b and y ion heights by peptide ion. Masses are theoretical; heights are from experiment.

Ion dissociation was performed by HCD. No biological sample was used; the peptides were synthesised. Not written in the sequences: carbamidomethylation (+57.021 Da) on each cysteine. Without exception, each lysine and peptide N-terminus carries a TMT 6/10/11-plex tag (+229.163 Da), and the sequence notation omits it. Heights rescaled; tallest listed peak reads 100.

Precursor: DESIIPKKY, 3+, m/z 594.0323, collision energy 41
> m=182.08;h=1 y(1)+
> m=345.20;h=32 b(1)+
> m=474.24;h=33 b(2)+
> m=497.33;h=51 y(4)++
> m=539.34;h=27 y(2)+
> m=553.87;h=15 y(5)++
> m=561.27;h=92 b(3)+
> m=610.41;h=3 y(6)++
> m=621.38;h=9 b(7)++
> m=653.93;h=9 y(7)++
> m=674.36;h=100 b(4)+
> m=718.45;h=9 y(8)++
> m=787.44;h=72 b(5)+
> m=896.60;h=8 y(3)+
> m=993.65;h=64 y(4)+
> m=1106.73;h=8 y(5)+

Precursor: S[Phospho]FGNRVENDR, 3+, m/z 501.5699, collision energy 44
> m=175.12;h=100 y(1)+
> m=290.15;h=11 y(2)+
> m=397.17;h=4 b(1)+
> m=404.19;h=22 y(3)+
> m=480.24;h=5 y(8)++
> m=533.23;h=30 y(4)+
> m=632.30;h=21 y(5)+

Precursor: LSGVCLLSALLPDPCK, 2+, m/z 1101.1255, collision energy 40
> m=343.25;h=14 b(1)+
> m=376.28;h=22 y(1)+
> m=430.29;h=9 b(2)+
> m=487.31;h=17 b(3)+
> m=536.31;h=9 y(2)+
> m=586.38;h=17 b(4)+
> m=615.34;h=1 y(9)++
> m=633.36;h=100 y(3)+
> m=746.41;h=30 b(5)+
> m=748.39;h=4 y(4)+
> m=845.44;h=18 y(5)+
> m=859.49;h=23 b(6)+
> m=958.52;h=4 y(6)+
> m=972.57;h=18 b(7)+
> m=1059.61;h=16 b(8)+
> m=1071.61;h=1 y(7)+
> m=1130.64;h=12 b(9)+
> m=1229.68;h=1 y(9)+
> m=1243.73;h=9 b(10)+
> m=1356.81;h=2 b(11)+

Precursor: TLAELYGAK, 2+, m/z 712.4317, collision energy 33
> m=331.22;h=71 b(1)+
> m=376.28;h=54 y(1)+
> m=444.30;h=62 b(2)+
> m=447.31;h=22 y(2)+
> m=504.33;h=96 y(3)+
> m=515.34;h=51 b(3)+
> m=644.38;h=100 b(4)+
> m=667.40;h=89 y(4)+
> m=757.47;h=74 b(5)+
> m=780.48;h=53 y(5)+
> m=909.52;h=35 y(6)+
> m=920.53;h=36 b(6)+
> m=977.55;h=15 b(7)+
> m=980.56;h=42 y(7)+
> m=1048.59;h=17 b(8)+
> m=1093.65;h=29 y(8)+

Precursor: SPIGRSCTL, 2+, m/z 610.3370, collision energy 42
> m=132.10;h=9 y(1)+
> m=233.15;h=21 y(2)+
> m=317.20;h=100 b(1)+
> m=370.73;h=29 b(5)++
> m=393.18;h=6 y(3)+
> m=414.26;h=12 b(2)+
> m=494.27;h=20 b(7)++
> m=527.34;h=71 b(3)+
> m=544.79;h=9 b(8)++
> m=584.36;h=29 b(4)+
> m=636.31;h=6 y(5)+
> m=693.33;h=21 y(6)+
> m=806.42;h=10 y(7)+
> m=903.47;h=84 y(8)+

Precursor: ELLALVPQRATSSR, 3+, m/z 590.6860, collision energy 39
> m=175.12;h=35 y(1)+
> m=262.15;h=3 y(2)+
> m=339.19;h=3 y(6)++
> m=349.18;h=4 y(3)+
> m=359.21;h=24 b(1)+
> m=403.22;h=2 y(7)++
> m=450.23;h=6 y(4)+
> m=451.74;h=23 y(8)++
> m=472.30;h=22 b(2)+
> m=501.28;h=6 y(9)++
> m=521.27;h=17 y(5)+
> m=557.82;h=5 y(10)++
> m=585.38;h=42 b(3)+
> m=593.34;h=16 y(11)++
> m=625.40;h=7 b(9)++
> m=649.88;h=19 y(12)++
> m=656.42;h=100 b(4)+
> m=660.91;h=1 b(10)++
> m=706.42;h=27 y(13)++
> m=711.44;h=3 b(11)++
> m=754.95;h=3 b(12)++
> m=769.50;h=67 b(5)+
> m=798.47;h=12 b(13)++
> m=868.57;h=14 b(6)+
> m=902.48;h=8 y(8)+